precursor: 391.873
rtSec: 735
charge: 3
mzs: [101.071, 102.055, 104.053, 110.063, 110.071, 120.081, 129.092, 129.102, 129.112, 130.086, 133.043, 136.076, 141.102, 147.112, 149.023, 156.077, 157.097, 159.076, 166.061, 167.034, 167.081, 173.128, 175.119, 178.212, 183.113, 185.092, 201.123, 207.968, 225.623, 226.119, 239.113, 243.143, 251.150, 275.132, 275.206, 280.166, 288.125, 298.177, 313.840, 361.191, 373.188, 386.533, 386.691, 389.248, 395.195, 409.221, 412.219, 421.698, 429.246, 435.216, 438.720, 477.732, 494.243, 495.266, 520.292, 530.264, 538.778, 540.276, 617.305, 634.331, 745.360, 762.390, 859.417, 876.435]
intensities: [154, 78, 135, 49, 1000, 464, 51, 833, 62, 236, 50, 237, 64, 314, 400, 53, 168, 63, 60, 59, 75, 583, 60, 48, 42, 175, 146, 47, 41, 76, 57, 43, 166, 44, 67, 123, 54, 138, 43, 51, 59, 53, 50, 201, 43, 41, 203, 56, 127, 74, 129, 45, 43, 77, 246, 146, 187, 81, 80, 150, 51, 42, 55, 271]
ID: PSLNQNMNKK 99%
Theoretical neutral mass: 1172.5972 Da
Bonds covered: 9 of 9
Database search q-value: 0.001
Neutral mass: 1172.597 Da
Peptide ends: one end was not made by the enzyme
Order not fixed by the main ion series: none
Annotated peaks: 101.071 [imm. Q], 104.053 [imm. M], 129.102 [y1-18], 130.086 [y1-17], 147.112 [y1], 157.097 [a2], 167.081 [b2-18], 185.092 [b2], 275.206 [y2], 280.166 [b3-18], 298.177 [b3], 373.188 [y6-17^2], 389.248 [y3], 395.195 [b4-17], 412.219 [b4], 438.720 [y7^2], 495.266 [y8^2], 520.292 [y4], 530.264 [y9-17^2], 538.778 [y9^2], 540.276 [b5], 617.305 [y5-17], 634.331 [y5], 745.360 [y6-17], 762.390 [y6], 859.417 [y7-17], 876.435 [y7]

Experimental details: Sample details: run type: standard; material: synthetic tryptic peptide pool. Instrument = Orbitrap Fusion ETD; fragmentation = HCD. Origin: chemical peptide synthesis.